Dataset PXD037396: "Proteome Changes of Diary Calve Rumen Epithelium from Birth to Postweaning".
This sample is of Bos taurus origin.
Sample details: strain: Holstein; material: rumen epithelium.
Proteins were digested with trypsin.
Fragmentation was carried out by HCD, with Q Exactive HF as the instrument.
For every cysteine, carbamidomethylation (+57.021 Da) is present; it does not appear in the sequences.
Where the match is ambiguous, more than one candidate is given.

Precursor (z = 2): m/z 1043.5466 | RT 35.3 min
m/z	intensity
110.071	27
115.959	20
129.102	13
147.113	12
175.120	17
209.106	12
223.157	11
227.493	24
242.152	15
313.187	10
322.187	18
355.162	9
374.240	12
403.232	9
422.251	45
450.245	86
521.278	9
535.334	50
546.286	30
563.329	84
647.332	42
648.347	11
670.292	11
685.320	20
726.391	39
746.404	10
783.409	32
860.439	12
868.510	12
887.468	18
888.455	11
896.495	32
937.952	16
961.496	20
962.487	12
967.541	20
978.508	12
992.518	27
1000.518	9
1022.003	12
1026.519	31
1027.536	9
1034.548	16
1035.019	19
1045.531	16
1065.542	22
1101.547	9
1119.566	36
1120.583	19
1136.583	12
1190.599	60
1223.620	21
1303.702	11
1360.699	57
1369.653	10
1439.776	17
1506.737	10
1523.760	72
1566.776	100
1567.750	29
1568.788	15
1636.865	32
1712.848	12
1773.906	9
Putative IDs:
#1 AGIAHLYGIAGTTNVTGDQVK, confident, 99%
Chemical formula: C91H148N26O30; Calculated mass: 2085.0855 Da; Mass error: -3.3 ppm; Measured neutral mass: 2085.079 Da
Assignments: 110.07 (immonium H), 129.10 (y1-H2O), 147.11 (y1), 242.15 (b3), 313.19 (b4), 322.19 (internal IAH), 374.24 (y3), 422.25 (a5), 450.25 (b5), 535.33 (a6), 546.29 (y5), 563.33 (b6), 647.33 (y6), 726.39 (b7), 746.40 (y7), 783.41 (b8), 860.44 (y8), 887.47 (y17++), 896.50 (b9), 961.50 (y9), 967.54 (b10), 1034.55 (precursor-H2O++), 1035.02 (precursor-NH3++), 1045.53 (y10-NH3), 1101.55 (y11-H2O), 1119.57 (y11), 1190.60 (y12), 1303.70 (y13), 1360.70 (y14), 1439.78 (b15), 1506.74 (y15-NH3), 1523.76 (y15), 1636.87 (y16), 1712.85 (b18), 1773.91 (y17)